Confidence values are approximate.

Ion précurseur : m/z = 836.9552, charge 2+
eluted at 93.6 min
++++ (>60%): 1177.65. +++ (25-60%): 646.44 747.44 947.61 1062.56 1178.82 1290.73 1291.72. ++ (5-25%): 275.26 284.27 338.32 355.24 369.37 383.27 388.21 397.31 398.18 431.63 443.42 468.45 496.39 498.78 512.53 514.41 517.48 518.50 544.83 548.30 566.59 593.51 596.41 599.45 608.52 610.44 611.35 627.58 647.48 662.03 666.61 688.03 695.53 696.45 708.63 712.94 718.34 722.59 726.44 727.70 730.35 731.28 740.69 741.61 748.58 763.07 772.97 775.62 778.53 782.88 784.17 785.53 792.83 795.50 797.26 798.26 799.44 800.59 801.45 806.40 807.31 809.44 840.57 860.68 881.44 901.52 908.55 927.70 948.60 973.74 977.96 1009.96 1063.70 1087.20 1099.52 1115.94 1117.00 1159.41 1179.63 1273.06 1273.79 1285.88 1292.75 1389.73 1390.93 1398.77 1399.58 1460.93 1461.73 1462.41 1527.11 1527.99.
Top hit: VLAVLDDLSTEELGAK
Estimated probability: 0.95
Competing matches: none
Elemental formula: C73H125N17O27
Share of listed intensity explained: 54%
Bonds covered: 11 of 15
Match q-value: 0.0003
Stretches of unproven order: V1-L2, L8-S9, G14-K16
Fragment ions:
* 275.26 = y3
* 388.21 = y4
* 517.48 = y5
* 646.44 = y6
* 747.44 = y7
* 947.61 = y9
* 1062.56 = y10
* 1177.65 = y11
* 1290.73 = y12
* 1389.73 = y13
* 695.53 = y13(2+)
* 1460.93 = y14
* 284.27 = b3
* 383.27 = b4
* 496.39 = b5
* 611.35 = b6
* 726.44 = b7
* 1398.77 = b13
* 730.35 = y7-17
* 593.51 = b6-18
* 908.55 = b9-18
* 355.24 = a4
* 468.45 = a5
* 518.50 = y5 M+1
* 647.48 = y6 M+1
* 748.58 = y7 M+1
* 948.60 = y9 M+1
* 1063.70 = y10 M+1
* 1178.82 = y11 M+1
* 1291.72 = y12 M+1
* 1399.58 = b13 M+1
* 1461.73 = y14 M+1

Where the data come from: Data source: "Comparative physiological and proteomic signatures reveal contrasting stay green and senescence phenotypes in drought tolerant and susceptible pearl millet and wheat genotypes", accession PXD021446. Species listed for the study: Triticum aestivum and [Pennisetum] glaucum subsp. monodii. Comparative physiological and proteomic study of drought stress responses in drought-tolerant and susceptible genotypes of pearl millet (843-22B, ICTP8203) and wheat (White Fife, TRI 5630). Roots, leaves and seeds were collected from well-watered control and drought-stressed plants with four biological replicates per condition to define stay-green and senescence proteome signatures. Sample conditions: extract: total protein, SDS-PAGE pre-fractionated, in-gel tryptic digest. Proteolysis was carried out with trypsin. Fragmentation: CID; instrument: LTQ Orbitrap Elite. Expect fragment mass errors of up to 0.5 m/z.